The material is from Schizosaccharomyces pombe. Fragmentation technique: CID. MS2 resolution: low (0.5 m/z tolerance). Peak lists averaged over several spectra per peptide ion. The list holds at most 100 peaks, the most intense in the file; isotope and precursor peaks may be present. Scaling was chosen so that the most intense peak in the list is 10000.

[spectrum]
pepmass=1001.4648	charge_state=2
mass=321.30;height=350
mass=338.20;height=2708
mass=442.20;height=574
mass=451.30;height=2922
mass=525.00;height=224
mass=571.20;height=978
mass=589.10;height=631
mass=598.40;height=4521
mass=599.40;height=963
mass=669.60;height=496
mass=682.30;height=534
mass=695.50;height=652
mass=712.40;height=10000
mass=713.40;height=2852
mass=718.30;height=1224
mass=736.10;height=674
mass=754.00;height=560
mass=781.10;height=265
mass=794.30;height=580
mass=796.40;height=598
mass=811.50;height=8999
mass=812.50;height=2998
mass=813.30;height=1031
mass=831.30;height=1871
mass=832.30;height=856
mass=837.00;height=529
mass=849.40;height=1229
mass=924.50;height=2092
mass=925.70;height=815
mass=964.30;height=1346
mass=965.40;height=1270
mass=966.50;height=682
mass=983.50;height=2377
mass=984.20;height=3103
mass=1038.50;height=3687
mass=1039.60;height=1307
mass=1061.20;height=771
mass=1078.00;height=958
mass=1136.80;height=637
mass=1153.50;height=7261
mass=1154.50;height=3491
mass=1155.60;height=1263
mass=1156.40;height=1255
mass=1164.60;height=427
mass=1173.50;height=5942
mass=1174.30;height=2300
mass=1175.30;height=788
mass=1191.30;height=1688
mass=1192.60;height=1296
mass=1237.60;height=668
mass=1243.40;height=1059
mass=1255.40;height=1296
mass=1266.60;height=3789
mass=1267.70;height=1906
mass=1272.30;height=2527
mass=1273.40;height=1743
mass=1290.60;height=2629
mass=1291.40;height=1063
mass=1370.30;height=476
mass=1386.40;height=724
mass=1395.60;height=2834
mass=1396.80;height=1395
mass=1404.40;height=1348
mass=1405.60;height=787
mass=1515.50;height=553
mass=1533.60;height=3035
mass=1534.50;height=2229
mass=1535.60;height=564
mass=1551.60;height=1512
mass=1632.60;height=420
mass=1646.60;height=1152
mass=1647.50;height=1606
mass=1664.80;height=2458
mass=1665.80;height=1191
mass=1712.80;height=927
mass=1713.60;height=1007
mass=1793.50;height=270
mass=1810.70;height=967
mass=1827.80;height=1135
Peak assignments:
| m/z | ion |
|---|---|
| 712.40 | y5 |
| 811.50 | y6 |
| 1153.50 | y9 |
| 1173.50 | b10-H2O |
| 598.40 | y4 |
| 1266.60 | y10 |
| 1038.50 | y8 |
| 1154.50 | y9 M+1 |
| 1533.60 | b13-H2O |
| 812.50 | y6 M+1 |
| 451.30 | y3 |
| 713.40 | y5 M+1 |
| 1395.60 | y11 |
| 338.20 | y2 |
| 1290.60 | b11 |
| 1664.80 | b14 |
| 1174.30 | b10-H2O M+1 |
| 1534.50 | b13-H2O M+1 |
| 924.50 | y7 |
| 1267.70 | y10 M+1 |
| 831.30 | b7-H2O |
| 1551.60 | b13 |
| 964.30 | b8 |
| 1039.60 | y8 M+1 |
| 849.40 | b7 |
| 718.30 | b6-H2O |
| 1665.80 | b14 M+1 |
| 1827.80 | b15 |
| 1291.40 | b11 M+1 |
| 599.40 | y4 M+1 |
| 1712.80 | y14 |
| 832.30 | b7-H2O M+1 |
| 695.50 | y5-NH3 |
| 589.10 | b5-H2O |
| 754.00 | y12-H2O²⁺ |
| 321.30 | y2-NH3 |
Putative peptide: EC(cam)STEEIDNIVNFIYR (almost certain)
PTMs: carbamidomethylation on C2; Molecular formula: C86H132N22O31S; Explained intensity: 69%; Backbone bonds with an ion: 12 of 15; Protein match: Actin-related protein 2/3 complex subunit 5 (arc5, Q10316); Protein positions: 98-113; Species: Schizosaccharomyces pombe; Residues the ladder does not order: E1-C2, S3-E5